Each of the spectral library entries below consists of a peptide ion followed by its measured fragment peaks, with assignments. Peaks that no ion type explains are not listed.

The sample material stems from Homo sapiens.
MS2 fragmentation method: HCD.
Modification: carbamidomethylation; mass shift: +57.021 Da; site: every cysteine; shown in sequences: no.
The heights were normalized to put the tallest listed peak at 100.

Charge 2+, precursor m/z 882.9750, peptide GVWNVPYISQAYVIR
129.103 : 3 a2,
136.076 : 3 imm(Y),
159.092 : 18 imm(W),
175.119 : 3 y1,
186.125 : 1 int NV-CO,
214.119 : 3 int NV,
233.129 : 1 int PY-CO,
261.123 : 3 int PY,
288.204 : 1 y2,
301.129 : 18 int WN,
343.176 : 4 b3,
387.270 : 1 y3,
400.199 : 3 int VWN,
440.191 : 5 b4-NH3,
457.220 : 9 b4,
528.295 : 3 a5,
539.261 : 13 b5-NH3,
550.341 : 1 y4,
556.285 : 10 b5,
605.333 : 2 y10++,
621.367 : 1 y5,
749.433 : 1 y6,
836.460 : 9 y7,
949.543 : 3 y8,
1112.611 : 4 y9,
1209.663 : 100 y10,
1308.737 : 5 y11,
1422.776 : 3 y12,
1423.776 : 5 y12 isotope
Confidence in the match: 0.99

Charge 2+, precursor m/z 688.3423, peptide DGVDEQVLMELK
129.103 : 10 y1-H2O,
130.087 : 7 y1-NH3,
147.113 : 16 y1,
173.056 : 21 b2,
215.103 : 6 int VD,
244.130 : 22 a3,
245.078 : 15 int DE,
258.109 : 5 int EQ,
260.198 : 29 y2,
261.091 : 6 int ME,
272.125 : 24 b3,
371.231 : 16 y3-H2O,
373.136 : 14 int DEQ,
374.176 : 9 int LME,
387.152 : 17 b4,
389.241 : 21 y3,
472.207 : 14 int VDEQ,
498.186 : 7 b5-H2O,
516.196 : 6 b5,
520.282 : 42 y4,
615.360 : 6 y5-H2O,
626.243 : 5 b6-H2O,
633.367 : 47 y5,
644.257 : 6 b6,
732.436 : 34 y6,
743.316 : 7 b7,
842.484 : 5 y7-H2O,
843.468 : 14 y7-NH3,
856.405 : 5 b8,
860.495 : 29 y7,
971.536 : 7 y8-H2O,
989.538 : 32 y8,
1086.548 : 7 y9-H2O,
1087.532 : 8 y9-NH3,
1104.564 : 100 y9
Confidence in the match: 0.99

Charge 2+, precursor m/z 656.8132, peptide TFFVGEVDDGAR
102.055 : 8 imm(E),
120.081 : 79 imm(F),
175.119 : 39 y1,
219.149 : 24 int FV-CO,
221.128 : 100 a2,
246.156 : 5 y2,
247.144 : 8 int FV,
249.123 : 76 b2,
303.178 : 32 y3,
396.191 : 32 b3,
533.227 : 6 y5,
632.296 : 15 y6,
761.348 : 26 y7,
818.362 : 97 y8,
917.431 : 49 y9,
1064.499 : 54 y10
Confidence in the match: 0.99

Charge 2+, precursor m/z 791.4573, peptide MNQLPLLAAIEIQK
129.103 : 3 y1-H2O,
147.113 : 3 y1,
183.149 : 3 int LP-CO,
211.144 : 3 int LP,
214.155 : 2 int QL-CO,
242.149 : 8 int QL,
243.109 : 11 int NQ,
246.091 : 17 b2,
324.230 : 2 int LPL,
346.154 : 2 a3,
356.138 : 2 b3-H2O,
356.193 : 12 int NQL,
357.124 : 8 b3-NH3,
374.150 : 53 b3,
388.255 : 4 y3,
395.266 : 2 int PLLA,
459.238 : 9 a4,
469.225 : 2 b4-H2O,
470.208 : 5 b4-NH3,
487.234 : 32 b4,
517.299 : 8 y4,
579.388 : 3 int PLLAAI,
701.419 : 11 y6,
772.455 : 15 y7,
810.452 : 2 b7,
885.542 : 5 y8,
1095.678 : 100 y10,
1208.768 : 10 y11
Confidence in the match: 0.99

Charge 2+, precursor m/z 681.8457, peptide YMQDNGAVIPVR
101.071 : 30 imm(Q),
104.053 : 13 imm(M),
136.076 : 50 imm(Y),
171.113 : 6 int AV,
175.119 : 34 y1,
185.165 : 7 int VI-CO,
197.128 : 7 int PV,
213.160 : 6 int VI,
244.093 : 7 int QD,
260.107 : 5 int MQ,
267.116 : 61 a2,
295.111 : 9 b2,
354.210 : 12 y3-NH3,
371.240 : 100 y3,
423.167 : 5 b3,
484.324 : 34 y4,
525.787 : 22 y10-H2O++,
583.392 : 35 y5,
654.428 : 15 y6,
672.842 : 19 precursor-H2O++,
711.451 : 42 y7,
825.499 : 39 y8,
940.525 : 47 y9,
1051.549 : 18 y10-NH3,
1068.580 : 53 y10
Confidence in the match: 0.99